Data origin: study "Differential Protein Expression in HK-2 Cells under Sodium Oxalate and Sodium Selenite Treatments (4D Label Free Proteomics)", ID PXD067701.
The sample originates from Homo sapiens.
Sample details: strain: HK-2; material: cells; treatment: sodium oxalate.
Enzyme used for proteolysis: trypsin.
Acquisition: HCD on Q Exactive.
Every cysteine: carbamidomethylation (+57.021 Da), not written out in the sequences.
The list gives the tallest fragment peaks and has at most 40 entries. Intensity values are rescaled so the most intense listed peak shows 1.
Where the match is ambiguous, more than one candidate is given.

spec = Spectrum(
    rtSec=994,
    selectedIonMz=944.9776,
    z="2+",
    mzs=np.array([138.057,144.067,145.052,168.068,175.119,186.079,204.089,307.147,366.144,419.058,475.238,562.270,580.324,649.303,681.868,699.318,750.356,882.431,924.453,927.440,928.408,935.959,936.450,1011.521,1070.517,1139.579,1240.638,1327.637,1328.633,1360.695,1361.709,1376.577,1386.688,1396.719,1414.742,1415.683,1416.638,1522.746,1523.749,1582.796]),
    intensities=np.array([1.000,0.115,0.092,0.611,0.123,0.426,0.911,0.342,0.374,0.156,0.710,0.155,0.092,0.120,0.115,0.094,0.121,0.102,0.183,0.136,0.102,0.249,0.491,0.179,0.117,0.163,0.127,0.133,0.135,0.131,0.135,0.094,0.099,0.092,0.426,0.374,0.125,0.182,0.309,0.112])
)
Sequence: RGPEVTSQGVQTSSPACK [high, 90%]
Formula: C76H129N25O29S; Calculated monoisotopic mass: 1887.9109 Da; Error: +15.8 ppm; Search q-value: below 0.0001; From protein: Ataxin-2 (ATXN2, Q99700); Residues: 876-893; Order not shown by the fragments: R1-V10, P15-A16, C17-K18
Fragment assignments: 307.15 [y2] | 475.24 [y4] | 562.27 [y5] | 649.30 [y6] | 750.36 [y7] | 1011.52 [b10] | 1139.58 [b11] | 1240.64 [b12] | 1582.80 [b16] | 935.96 [precursor-H2O++] | 936.45 [precursor-NH3++]